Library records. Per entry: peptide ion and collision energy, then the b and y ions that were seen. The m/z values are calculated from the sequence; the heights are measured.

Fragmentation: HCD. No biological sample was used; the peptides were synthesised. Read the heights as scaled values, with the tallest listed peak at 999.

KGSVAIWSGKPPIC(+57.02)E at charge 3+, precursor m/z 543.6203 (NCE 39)
148.0604   303 [y1]
186.1237   148 [b2]
273.1557   90 [b3]
308.0911   395 [y2]
372.2242   99 [b4]
443.2613   335 [b5]
518.2279   122 [y4]
556.3453   461 [b6]
604.8430   24 [b12^2]
615.2807   999 [y5]
661.3850   30 [b13^2]
741.4003   24 [b14^2]
742.4246   62 [b7]
800.3971   77 [y7]
829.4567   29 [b8]
886.4781   27 [b9]
887.4291   118 [y8]
1014.5731   25 [b10]

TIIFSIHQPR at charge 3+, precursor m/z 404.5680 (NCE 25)
175.1190   67 [y1]
215.1390   290 [b2]
269.1483   141 [y4^2]
272.1717   194 [y2]
325.6903   92 [y5^2]
328.2231   9 [b3]
369.2063   338 [y6^2]
400.2303   133 [y3]
442.7405   674 [y7^2]
499.2825   999 [y8^2]
537.2892   369 [y4]
555.8246   52 [y9^2]
650.3733   92 [y5]
737.4053   580 [y6]
884.4737   149 [y7]

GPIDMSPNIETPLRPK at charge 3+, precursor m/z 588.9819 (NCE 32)
147.1128   75 [y1]
155.0815   999 [b2]
244.1656   135 [y2]
268.1656   132 [b3]
305.7054   255 [y5^2]
356.2292   78 [y6^2]
383.1925   152 [b4]
400.2667   79 [y3]
420.7505   9 [y7^2]
477.2926   9 [y8^2]
513.3508   81 [y4]
514.2330   87 [b5]
534.3140   27 [y9^2]
582.8404   416 [y10^2]
601.2650   125 [b6]
610.4035   971 [y5]
626.3564   173 [y11^2]
691.8766   72 [y12^2]
698.3178   24 [b7]
711.4512   597 [y6]
749.3901   144 [y13^2]
761.3901   206 [b14^2]
805.9322   48 [y14^2]
812.3607   220 [b8]
840.4938   494 [y7]
925.4448   29 [b9]
953.5778   116 [y8]
1054.4874   11 [b10]
1067.6207   64 [y9]
1164.6736   117 [y10]
1251.7056   26 [y11]

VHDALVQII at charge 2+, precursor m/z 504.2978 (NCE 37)
132.1019   230 [y1]
237.1346   250 [b2]
245.1860   146 [y2]
352.1616   205 [b3]
423.1987   444 [b4]
536.2827   999 [b5]
635.3511   503 [b6]
763.4097   156 [b7]

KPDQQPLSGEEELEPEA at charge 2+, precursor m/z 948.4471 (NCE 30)
219.0975   70 [y2]
226.1550   12 [b2]
316.1503   999 [y3]
341.1819   9 [b3]
445.1929   29 [y4]
540.7697   10 [b10^2]
597.2991   100 [b5]
605.2910   32 [b11^2]
669.8123   53 [b12^2]
694.3519   9 [b6]
726.3542   28 [b13^2]
790.8755   18 [b14^2]
807.4359   54 [b7]
894.4680   36 [b8]
951.4894   11 [b9]
1080.5320   31 [b10]
1209.5746   34 [b11]
1299.5951   4 [y12]
1338.6172   64 [b12]
1451.7013   65 [b13]
1580.7439   283 [b14]

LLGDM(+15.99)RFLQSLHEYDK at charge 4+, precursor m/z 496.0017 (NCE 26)
147.1128   43 [y1]
227.1754   79 [b2]
262.1397   8 [y2]
284.1969   7 [b3]
346.1559   36 [y5^2]
399.2238   13 [b4]
402.6980   10 [y6^2]
425.2031   18 [y3]
446.2140   14 [y7^2]
510.2433   11 [y8^2]
528.2609   161 [y12^3]
554.2457   27 [y4]
566.6033   14 [y13^3]
585.6104   999 [y14^3]
623.3051   421 [y15^3]
691.3046   69 [y5]
718.3701   2 [y11^2]
791.8878   9 [y12^2]
804.3887   16 [y6]
849.4012   15 [y13^2]
877.9120   30 [y14^2]
891.4207   42 [y7]
934.4540   2 [y15^2]
1019.4792   11 [y8]
1177.6034   3 [b10]

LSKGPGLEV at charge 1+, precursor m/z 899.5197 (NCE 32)
329.2183   37 [b3]
386.2398   124 [b4]
514.2871   999 [y5]
540.3140   183 [b6]
571.3086   918 [y6]
653.3981   345 [b7]
699.4036   759 [y7]
782.4407   313 [b8]
786.4356   165 [y8]

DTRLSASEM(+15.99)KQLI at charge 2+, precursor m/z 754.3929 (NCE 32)
132.1019   196 [y1]
217.0819   55 [b2]
245.1860   150 [y2]
373.1830   145 [b3]
373.2445   108 [y3]
430.7090   29 [b8^2]
486.2671   73 [b4]
501.3395   113 [y4]
504.2267   32 [b9^2]
568.2742   90 [b10^2]
573.2991   135 [b5]
632.3035   999 [b11^2]
644.3362   234 [b6]
688.8456   555 [b12^2]
696.8794   187 [y12^2]
731.3682   191 [b7]
860.4108   519 [b8]
1007.4462   355 [b9]
1022.5187   10 [y9]
1135.5413   283 [b10]
1263.5997   20 [b11]

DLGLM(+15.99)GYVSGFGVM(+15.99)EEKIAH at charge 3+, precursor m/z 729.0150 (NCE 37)
156.0768   999 [y1]
227.1139   130 [y2]
229.1183   226 [b2]
286.1397   308 [b3]
340.1979   47 [y3]
399.2238   45 [b4]
468.2929   52 [y4]
515.2553   42 [y9^2]
597.3355   36 [y5]
617.3002   48 [y11^2]
660.8163   69 [y12^2]
873.4135   76 [y7]
1029.5034   46 [y9]
1320.6252   34 [y12]

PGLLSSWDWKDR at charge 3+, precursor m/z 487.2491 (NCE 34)
155.0815   982 [b2]
175.1190   800 [y1]
209.6241   52 [y3^2]
268.1656   788 [b3]
290.1459   373 [y2]
302.6637   481 [y4^2]
360.1772   74 [y5^2]
381.2496   159 [b4]
418.2408   669 [y3]
453.2169   248 [y6^2]
468.2816   49 [b5]
496.7329   334 [y7^2]
540.2489   847 [y8^2]
555.3137   134 [b6]
596.7909   519 [y9^2]
604.3202   999 [y4]
653.3329   195 [y10^2]
681.8437   480 [y11^2]
719.3471   981 [y5]
856.4199   122 [b8]
905.4265   422 [y6]
992.4584   393 [y7]
1079.4905   756 [y8]
1192.5746   214 [y9]

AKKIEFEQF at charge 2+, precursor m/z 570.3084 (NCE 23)
166.0863   196 [y1]
200.1394   146 [b2]
294.1448   261 [y2]
328.2343   76 [b3]
359.2183   6 [b6^2]
423.1874   70 [y3]
423.7396   64 [b7^2]
441.3184   177 [b4]
470.7424   23 [y7^2]
487.7689   999 [b8^2]
534.7899   51 [y8^2]
699.2985   72 [y5]
717.4294   158 [b6]
812.3825   52 [y6]
846.4720   347 [b7]
940.4775   210 [y7]
974.5306   180 [b8]